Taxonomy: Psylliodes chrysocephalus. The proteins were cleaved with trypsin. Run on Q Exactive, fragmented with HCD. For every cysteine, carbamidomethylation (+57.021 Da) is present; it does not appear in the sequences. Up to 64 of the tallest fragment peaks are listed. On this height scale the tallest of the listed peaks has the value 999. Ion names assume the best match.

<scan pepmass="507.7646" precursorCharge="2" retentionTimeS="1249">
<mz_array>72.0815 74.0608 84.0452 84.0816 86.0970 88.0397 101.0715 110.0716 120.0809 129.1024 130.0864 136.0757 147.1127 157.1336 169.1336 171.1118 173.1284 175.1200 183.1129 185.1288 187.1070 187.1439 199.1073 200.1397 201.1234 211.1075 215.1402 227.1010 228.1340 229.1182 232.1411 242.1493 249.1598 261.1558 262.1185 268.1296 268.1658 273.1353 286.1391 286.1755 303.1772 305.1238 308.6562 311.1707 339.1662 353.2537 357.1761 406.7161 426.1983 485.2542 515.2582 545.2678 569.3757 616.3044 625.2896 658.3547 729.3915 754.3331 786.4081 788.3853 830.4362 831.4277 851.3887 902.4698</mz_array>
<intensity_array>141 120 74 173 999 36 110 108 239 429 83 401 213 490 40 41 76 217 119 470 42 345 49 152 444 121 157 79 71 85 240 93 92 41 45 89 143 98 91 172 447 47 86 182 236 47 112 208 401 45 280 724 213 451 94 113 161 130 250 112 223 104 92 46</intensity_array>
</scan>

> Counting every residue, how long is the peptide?
It has 10 residues.

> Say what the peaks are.
  86.10 immonium L/I
  545.27 y5
  201.12 a2
  786.41 y8
  232.14 y2
  339.17 b4-H2O
  175.12 y1
  729.39 y7
  72.08 immonium V
  211.11 b2-H2O
  74.06 immonium T
  658.35 y6
  357.18 b4
  273.14 y5 2+
  242.15 int(GAI)
  286.14 b3
  268.13 b3-H2O
  229.12 b2
  84.05 immonium E-H2O
  228.13 int(VGA)
  88.04 immonium D

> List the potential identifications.
EVGAIPTDGR
Conf.: secure, 99%
Other contenders: n/a

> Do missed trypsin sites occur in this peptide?
Zero missed sites.